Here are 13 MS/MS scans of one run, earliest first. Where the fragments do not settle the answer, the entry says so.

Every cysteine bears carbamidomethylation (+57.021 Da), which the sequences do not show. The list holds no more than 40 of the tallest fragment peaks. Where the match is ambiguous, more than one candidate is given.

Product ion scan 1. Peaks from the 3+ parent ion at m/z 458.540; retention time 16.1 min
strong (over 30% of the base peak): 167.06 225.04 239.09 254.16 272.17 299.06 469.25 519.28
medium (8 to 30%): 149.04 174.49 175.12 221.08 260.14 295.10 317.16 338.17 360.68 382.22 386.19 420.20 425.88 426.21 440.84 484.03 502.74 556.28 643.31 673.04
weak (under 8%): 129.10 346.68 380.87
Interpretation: RPQHNSSGAS[Phospho]PR
Chance of being right: 0.99
Modifications: phosphorylation on S10; Monoisotopic mass: 1372.5997 Da; Bonds covered: 7 of 11
Matched peaks: 175.12 y1, 254.16 b2, 260.14 b4++, 272.17 y2, 317.16 b5++, 360.68 b6++, 382.22 b3, 425.88 p-H3PO4+++, 426.21 p-H3PO4+++ 13C, 469.25 y5-H3PO4, 502.74 b10-H3PO4++, 519.28 b4, 556.28 y6-H3PO4, 643.31 y7-H3PO4

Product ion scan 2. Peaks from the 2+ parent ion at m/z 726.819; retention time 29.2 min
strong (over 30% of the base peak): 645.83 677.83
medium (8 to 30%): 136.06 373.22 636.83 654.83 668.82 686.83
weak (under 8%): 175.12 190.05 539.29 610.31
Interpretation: [Acetyl]-M[Oxidation]NTAPSRPS[Phospho]PTR
Chance of being right: 0.80
Alternative assignments: [Acetyl]-M[Oxidation]NTAPS[Phospho]RPSPTR, probability 0.10; other, probability 0.10
The peaks do not settle the modification site.
Matched peaks (top candidate): 175.12 y1, 190.05 b1, 373.22 y3, 539.29 y5-H3PO4, 677.83 p-H3PO4++

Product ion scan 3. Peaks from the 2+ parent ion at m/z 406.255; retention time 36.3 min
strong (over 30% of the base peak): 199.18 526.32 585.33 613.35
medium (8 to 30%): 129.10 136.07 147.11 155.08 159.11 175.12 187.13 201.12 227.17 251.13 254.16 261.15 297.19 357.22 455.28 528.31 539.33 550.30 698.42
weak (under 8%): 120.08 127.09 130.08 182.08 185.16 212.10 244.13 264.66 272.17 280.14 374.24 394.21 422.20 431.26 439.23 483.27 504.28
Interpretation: ILGPGLNK
Chance of being right: 0.99
Modifications: none; Monoisotopic mass: 810.4963 Da; Bonds covered: 7 of 7
Matched peaks: 127.09 int GP-CO, 129.10 y1-H2O, 130.08 y1-NH3, 147.11 y1, 155.08 int GP, 199.18 a2, 212.10 int GPG, 227.17 b2, 244.13 y2-NH3, 261.15 y2, 264.66 y5++, 374.24 y3, 431.26 y4, 528.31 y5, 585.33 y6, 698.42 y7

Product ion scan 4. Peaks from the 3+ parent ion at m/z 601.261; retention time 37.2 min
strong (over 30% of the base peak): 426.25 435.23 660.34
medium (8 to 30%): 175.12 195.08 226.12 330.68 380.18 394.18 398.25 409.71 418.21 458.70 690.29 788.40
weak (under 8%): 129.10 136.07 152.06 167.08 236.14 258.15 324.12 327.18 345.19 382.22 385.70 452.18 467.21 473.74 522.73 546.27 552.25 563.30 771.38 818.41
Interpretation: RTS[Phospho]VPS[Phospho]PEQPQPYR
Chance of being right: 0.90
Alternative assignments: RT[Phospho]SVPS[Phospho]PEQPQPYR, probability 0.05
The peaks do not settle the modification site.
Modifications: phosphorylation on S3 and phosphorylation on S6; Monoisotopic mass: 1800.7597 Da; Bonds covered: 6 of 13
Matched peaks (top candidate): 175.12 y1, 226.12 int QP, 258.15 b2, 327.18 b3-H3PO4, 330.68 y5++, 394.18 b7-H3PO4++, 418.21 y3-NH3, 426.25 b4-H3PO4, 435.23 y3, 458.70 b8-H3PO4++, 522.73 b9-H3PO4++, 546.27 y4-NH3, 563.30 y4, 660.34 y5, 690.29 b6-H3PO4, 771.38 y6-NH3, 788.40 y6

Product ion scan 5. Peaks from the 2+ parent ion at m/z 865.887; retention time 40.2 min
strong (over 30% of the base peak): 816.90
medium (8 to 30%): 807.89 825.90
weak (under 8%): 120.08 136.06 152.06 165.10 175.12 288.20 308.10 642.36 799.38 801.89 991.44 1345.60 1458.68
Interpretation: FCSNSGRLS[Phospho]GPAELR
Chance of being right: 0.35
Alternative assignments: FCS[Phospho]NSGRLSGPAELR, probability 0.30; FCSNS[Phospho]GRLSGPAELR, probability 0.20
The peaks do not settle the modification site.
Matched peaks (top candidate): 120.08 Imm-F, 175.12 y1, 288.20 y2, 308.10 b2, 642.36 y6, 816.90 p-H3PO4++, 991.44 b9-H3PO4, 1345.60 b13-H3PO4, 1458.68 b14-H3PO4

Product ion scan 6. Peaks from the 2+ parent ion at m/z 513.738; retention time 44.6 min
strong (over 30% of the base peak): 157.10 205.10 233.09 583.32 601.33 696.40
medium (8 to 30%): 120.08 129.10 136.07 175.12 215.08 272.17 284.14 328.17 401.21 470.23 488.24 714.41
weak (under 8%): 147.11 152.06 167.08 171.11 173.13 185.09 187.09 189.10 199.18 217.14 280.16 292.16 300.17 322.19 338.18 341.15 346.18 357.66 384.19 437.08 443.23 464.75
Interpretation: TMIIS[Phospho]PER
Chance of being right: 0.98
Modifications: phosphorylation on S5; Monoisotopic mass: 1025.4617 Da; Bonds covered: 4 of 7
Matched peaks: 175.12 y1, 205.10 a2, 215.08 b2-H2O, 233.09 b2, 292.16 y5-H3PO4++, 328.17 b3-H2O, 341.15 y5++, 346.18 b3, 384.19 y3-NH3, 401.21 y3, 464.75 p-H3PO4++, 470.23 y4-H3PO4, 583.32 y5-H3PO4, 696.40 y6-H3PO4

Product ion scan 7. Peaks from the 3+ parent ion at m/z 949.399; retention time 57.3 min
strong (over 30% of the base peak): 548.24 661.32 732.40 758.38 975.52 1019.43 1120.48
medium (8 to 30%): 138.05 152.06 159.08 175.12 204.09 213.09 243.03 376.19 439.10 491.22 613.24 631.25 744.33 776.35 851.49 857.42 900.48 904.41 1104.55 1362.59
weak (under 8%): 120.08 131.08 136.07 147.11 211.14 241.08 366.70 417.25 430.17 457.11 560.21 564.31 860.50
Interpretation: S[Phospho]NSSMAALIAQSENNQTDQDLGDNSR
Chance of being right: 0.45
Alternative assignments: SNSS[Phospho]MAALIAQSENNQTDQDLGDNSR, probability 0.30; SNS[Phospho]SMAALIAQSENNQTDQDLGDNSR, probability 0.25
The peaks do not settle the modification site.
Matched peaks (top candidate): 175.12 y1, 376.19 y3, 491.22 y4, 548.24 y5, 560.21 b6-H3PO4, 631.25 b7-H3PO4, 661.32 y6, 744.33 b8-H3PO4, 776.35 y7, 857.42 b9-H3PO4, 904.41 y8, 1019.43 y9, 1120.48 y10, 1362.59 y12

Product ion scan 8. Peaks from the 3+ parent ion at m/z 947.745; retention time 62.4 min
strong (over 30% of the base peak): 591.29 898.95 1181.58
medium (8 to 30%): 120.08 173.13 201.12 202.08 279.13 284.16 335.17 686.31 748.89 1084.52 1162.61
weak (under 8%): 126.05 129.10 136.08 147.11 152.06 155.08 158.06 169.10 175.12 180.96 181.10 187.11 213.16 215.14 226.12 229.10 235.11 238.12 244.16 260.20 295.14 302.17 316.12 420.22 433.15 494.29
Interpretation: NSNMSDEFISLS[Phospho]PGTPPSTLSSSSYR
Chance of being right: 0.50
Alternative assignments: NSNMSDEFIS[Phospho]LSPGTPPSTLSSSSYR, probability 0.05; other, probability 0.45
The peaks do not settle the modification site.
Matched peaks (top candidate): 120.08 Imm-F, 136.08 Imm-Y, 155.08 int PG, 173.13 int IS-CO, 175.12 y1, 201.12 int IS, 202.08 b2, 215.14 int TL, 284.16 int STL-H2O, 302.17 int STL, 316.12 b3, 591.29 y11++, 686.31 y6, 1084.52 y10, 1181.58 y11

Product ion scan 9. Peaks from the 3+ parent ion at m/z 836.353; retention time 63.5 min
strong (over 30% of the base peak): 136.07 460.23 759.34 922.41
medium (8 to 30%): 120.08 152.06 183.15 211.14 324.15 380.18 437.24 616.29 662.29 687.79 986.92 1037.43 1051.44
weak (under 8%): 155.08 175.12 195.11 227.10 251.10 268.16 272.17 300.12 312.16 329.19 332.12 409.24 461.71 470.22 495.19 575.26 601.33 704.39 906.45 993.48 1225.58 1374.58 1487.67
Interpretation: LPPEPGLSDSYS[Phospho]FDYPSDMGPR
Chance of being right: 0.80
Alternative assignments: LPPEPGLSDS[Phospho]YSFDYPSDMGPR, probability 0.15
The peaks do not settle the modification site.
Matched peaks (top candidate): 120.08 Imm-F, 136.07 Imm-Y, 155.08 int PG, 175.12 y1, 183.15 a2, 195.11 int PP, 211.14 b2, 227.10 int PE, 251.10 int SY, 268.16 int PGL, 272.17 y2, 300.12 int PSD, 312.16 y3-NH3, 324.15 int PPE, 329.19 y3, 380.18 y7++, 409.24 a4, 437.24 b4, 460.23 y4, 461.71 y8++, 470.22 int PGLSD, 575.26 y5, 662.29 y6, 704.39 b7, 759.34 y7, 906.45 b9, 922.41 y8, 986.92 y18-H3PO4++, 993.48 b10, 1037.43 y9, 1051.44 y19-H3PO4++, 1487.67 b14-H3PO4

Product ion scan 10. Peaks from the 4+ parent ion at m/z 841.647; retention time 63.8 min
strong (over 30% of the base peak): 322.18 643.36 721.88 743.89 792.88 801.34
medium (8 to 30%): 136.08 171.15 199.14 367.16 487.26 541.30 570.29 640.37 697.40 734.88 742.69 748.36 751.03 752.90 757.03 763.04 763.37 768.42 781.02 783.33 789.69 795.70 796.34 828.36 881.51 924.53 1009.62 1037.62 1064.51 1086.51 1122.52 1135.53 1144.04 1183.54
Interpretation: unknown

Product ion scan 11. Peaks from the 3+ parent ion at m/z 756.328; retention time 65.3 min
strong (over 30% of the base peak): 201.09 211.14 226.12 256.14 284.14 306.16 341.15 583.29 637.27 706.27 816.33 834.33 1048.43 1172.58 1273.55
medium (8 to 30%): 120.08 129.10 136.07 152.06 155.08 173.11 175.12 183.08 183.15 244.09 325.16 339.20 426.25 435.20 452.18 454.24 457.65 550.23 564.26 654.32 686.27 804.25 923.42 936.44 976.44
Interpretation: EALPWGLEPQDVQS[Phospho]SDEMR
Chance of being right: 0.55
Alternative assignments: EALPWGLEPQDVQSS[Phospho]DEMR, probability 0.40
The peaks do not settle the modification site.
Matched peaks (top candidate): 175.12 y1, 183.08 b2-H2O, 183.15 int LP-CO, 201.09 b2, 211.14 int LP, 226.12 int PQ, 244.09 int QD, 256.14 int PW-CO, 284.14 int PW, 306.16 y2, 341.15 int PQD, 435.20 y3, 454.24 int LPWG, 457.65 y7-H2O++, 550.23 y4, 583.29 int PWGLE, 654.32 b6, 686.27 y11++, 804.25 y6, 834.33 y7-H3PO4, 1048.43 y9-H3PO4, 1273.55 y11-H3PO4

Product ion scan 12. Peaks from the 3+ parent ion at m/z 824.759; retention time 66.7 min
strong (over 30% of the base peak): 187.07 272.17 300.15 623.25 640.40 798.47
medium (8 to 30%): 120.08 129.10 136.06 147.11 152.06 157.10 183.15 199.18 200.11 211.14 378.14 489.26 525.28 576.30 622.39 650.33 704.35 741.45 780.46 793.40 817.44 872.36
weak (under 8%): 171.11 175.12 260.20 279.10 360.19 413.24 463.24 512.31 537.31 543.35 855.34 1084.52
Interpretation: GELIPIS[Phospho]PSTEVGGSGIGTPPSVLK
Chance of being right: 0.50
Alternative assignments: GELIPISPSTEVGGS[Phospho]GIGTPPSVLK, probability 0.30; GELIPISPS[Phospho]TEVGGSGIGTPPSVLK, probability 0.10; other, probability 0.10
The peaks do not settle the modification site.
Matched peaks (top candidate): 129.10 y1-H2O, 147.11 y1, 157.10 int VG, 171.11 int GI, 183.15 int IP-CO, 187.07 b2, 211.14 int IP, 260.20 y2, 300.15 b3, 378.14 int PIS[Phospho], 413.24 b4, 543.35 y5, 622.39 y6-H2O, 640.40 y6, 741.45 y7, 780.46 y8-H2O, 798.47 y8

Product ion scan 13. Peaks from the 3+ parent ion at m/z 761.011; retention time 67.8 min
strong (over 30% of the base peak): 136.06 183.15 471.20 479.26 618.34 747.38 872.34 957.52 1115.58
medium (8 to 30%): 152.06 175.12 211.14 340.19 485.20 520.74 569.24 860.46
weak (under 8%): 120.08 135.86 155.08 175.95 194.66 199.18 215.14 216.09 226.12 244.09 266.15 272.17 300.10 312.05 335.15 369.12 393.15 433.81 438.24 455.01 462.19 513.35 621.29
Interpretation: [Gln->pyro-Glu]-QGMSMRES[Phospho]PVSAPLEGLICR
Chance of being right: 0.75
Alternative assignments: [Gln->pyro-Glu]-QGMS[Phospho]MRESPVSAPLEGLICR, probability 0.25
The peaks do not settle the modification site.
Matched peaks (top candidate): 175.12 y1, 183.15 int PL-CO, 211.14 int PL, 300.10 b3, 335.15 y2, 340.19 int PLE, 369.12 b4-H2O, 479.26 y8++, 485.20 b9-H3PO4++, 618.34 y5, 747.38 y6, 860.46 y7, 872.34 b8-H3PO4, 957.52 y8, 1115.58 y10

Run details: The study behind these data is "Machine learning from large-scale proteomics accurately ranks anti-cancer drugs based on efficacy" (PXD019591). Species of origin: Homo sapiens. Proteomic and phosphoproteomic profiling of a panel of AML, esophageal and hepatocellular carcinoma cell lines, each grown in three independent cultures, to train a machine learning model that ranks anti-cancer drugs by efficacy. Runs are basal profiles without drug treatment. Conditions of this sample: material: cancer cell line. The peptides result from digestion with trypsin. Instrument for these spectra: Q Exactive Plus.